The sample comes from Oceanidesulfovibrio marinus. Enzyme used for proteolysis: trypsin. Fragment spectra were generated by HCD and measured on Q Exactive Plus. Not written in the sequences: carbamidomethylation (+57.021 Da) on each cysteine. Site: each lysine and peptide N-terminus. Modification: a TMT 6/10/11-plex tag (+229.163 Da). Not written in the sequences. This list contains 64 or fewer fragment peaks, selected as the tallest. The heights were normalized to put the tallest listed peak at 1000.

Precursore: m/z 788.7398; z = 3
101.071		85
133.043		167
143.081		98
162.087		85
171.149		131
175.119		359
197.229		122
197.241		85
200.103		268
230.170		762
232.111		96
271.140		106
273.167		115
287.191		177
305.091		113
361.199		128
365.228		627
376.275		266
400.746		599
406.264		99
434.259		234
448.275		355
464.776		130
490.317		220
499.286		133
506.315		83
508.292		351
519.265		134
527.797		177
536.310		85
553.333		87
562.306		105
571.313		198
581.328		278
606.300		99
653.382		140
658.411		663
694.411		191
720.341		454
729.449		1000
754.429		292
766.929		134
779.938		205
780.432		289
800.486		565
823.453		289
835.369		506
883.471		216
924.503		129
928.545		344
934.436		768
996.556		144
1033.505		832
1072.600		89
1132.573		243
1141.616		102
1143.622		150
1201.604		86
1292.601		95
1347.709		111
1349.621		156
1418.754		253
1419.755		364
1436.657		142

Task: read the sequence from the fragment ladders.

The precursor, m/z 788.7398 with charge state 3+, has neutral mass 2363.198 Da.

Stepping through the y ions from the C-terminus, beginning from water plus a proton (19.018):
y1 175.119: +156.101 = R
y2 361.199: +186.080 = W
y4 519.265: +158.066 = tentatively A + S, or G + T, order unknown
y5 606.300: +87.035 = S
y6 720.341: +114.041 = N
y7 835.369: +115.028 = D
y8 934.436: +99.067 = V
y9 1033.505: +99.069 = V
y10 1132.573: +99.068 = V
y11 1292.601: +160.028 = C(+57.02)
y12 1349.621: +57.020 = G
y13 1436.657: +87.036 = S
Final y -> MH+: 927.55 = an unresolved gap

The b series goes from the N-terminus, and its starting value is a proton (1.007):
b2 448.275: +447.268 = tentatively A + F, after taking off the terminal +229.16, order unknown
b4 658.411: +210.136 = tentatively L/I + P, order unknown
b5 729.449: +71.038 = A
b6 800.486: +71.037 = A
b7 928.545: +128.059 = Q
b9 1072.600: +144.055 = tentatively G + S, order unknown

Partial sequence: (447.268 Da)(210.136 Da)AAQSGCVVVDNS(158.066 Da)WR.

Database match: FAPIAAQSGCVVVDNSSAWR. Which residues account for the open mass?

447.268 Da is [+229.1629]-FA, whose residues add up to 447.268.
210.136 Da is PI, whose residues add up to 210.137.
158.066 Da is SA, whose residues add up to 158.069.
Calculated mass 2363.190 Da; observed 2363.198 Da.

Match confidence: confident
Labelled peaks: 101.071 (Q immonium); 133.043 (C(cam) immonium); 143.081 (internal AA); 175.119 (y1); 200.103 (internal AQ); 230.170 (cleaved tag); 271.140 (internal AAQ); 305.091 (internal SGC); 361.199 (y2); 448.275 (b2); 519.265 (y4); 606.300 (y5); 658.411 (b4); 720.341 (y6); 729.449 (b5); 800.486 (b6); 835.369 (y7); 928.545 (b7); 934.436 (y8); 1033.505 (y9); 1072.600 (b9); 1132.573 (y10); 1292.601 (y11); 1349.621 (y12); 1436.657 (y13)
Apparently also in the isolation window: GFFLETYNK (2+, m/z 788.94): 376.275 (y1); 434.259 (b2); 490.317 (y2); 581.328 (b3); 653.382 (y3); 694.411 (b4); 754.429 (y4); 823.453 (b5); 883.471 (y5); 924.503 (b6); 996.556 (y6); 1143.622 (y7); 1201.604 (b8)